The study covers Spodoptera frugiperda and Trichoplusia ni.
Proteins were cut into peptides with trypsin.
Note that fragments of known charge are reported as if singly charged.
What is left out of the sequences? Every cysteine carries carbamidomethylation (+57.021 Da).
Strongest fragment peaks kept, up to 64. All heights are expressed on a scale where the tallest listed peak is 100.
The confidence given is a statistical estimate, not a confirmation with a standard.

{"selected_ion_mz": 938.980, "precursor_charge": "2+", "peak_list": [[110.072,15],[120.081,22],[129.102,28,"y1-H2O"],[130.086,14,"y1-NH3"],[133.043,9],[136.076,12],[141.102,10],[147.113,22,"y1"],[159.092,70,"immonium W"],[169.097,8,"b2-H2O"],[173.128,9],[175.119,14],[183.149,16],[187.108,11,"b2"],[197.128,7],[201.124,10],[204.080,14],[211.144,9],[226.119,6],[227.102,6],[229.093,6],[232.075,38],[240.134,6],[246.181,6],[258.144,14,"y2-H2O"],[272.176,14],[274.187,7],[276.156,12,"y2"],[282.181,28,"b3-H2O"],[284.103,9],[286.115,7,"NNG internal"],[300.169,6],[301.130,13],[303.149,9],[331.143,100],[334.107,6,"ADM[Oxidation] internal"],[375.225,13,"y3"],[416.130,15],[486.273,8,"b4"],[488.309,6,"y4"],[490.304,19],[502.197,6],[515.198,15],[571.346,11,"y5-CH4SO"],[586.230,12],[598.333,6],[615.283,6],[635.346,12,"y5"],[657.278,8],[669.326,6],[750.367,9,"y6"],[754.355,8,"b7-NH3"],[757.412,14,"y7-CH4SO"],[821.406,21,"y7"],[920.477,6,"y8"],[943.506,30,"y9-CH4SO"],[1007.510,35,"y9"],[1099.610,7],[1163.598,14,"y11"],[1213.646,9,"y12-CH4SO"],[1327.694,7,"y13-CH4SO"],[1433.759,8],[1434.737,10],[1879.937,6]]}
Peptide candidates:
1. VSLWNNGVSVADM[Oxidation]LVEK, probability 99%
Formula: C82H133N21O27S
Calculated monoisotopic mass: 1875.9400 Da
Share of listed intensity explained: 46%
Backbone bonds with an ion: 12 of 16
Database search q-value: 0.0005
Residues the ladder does not order: V1-S2, L3-W4, G7-V8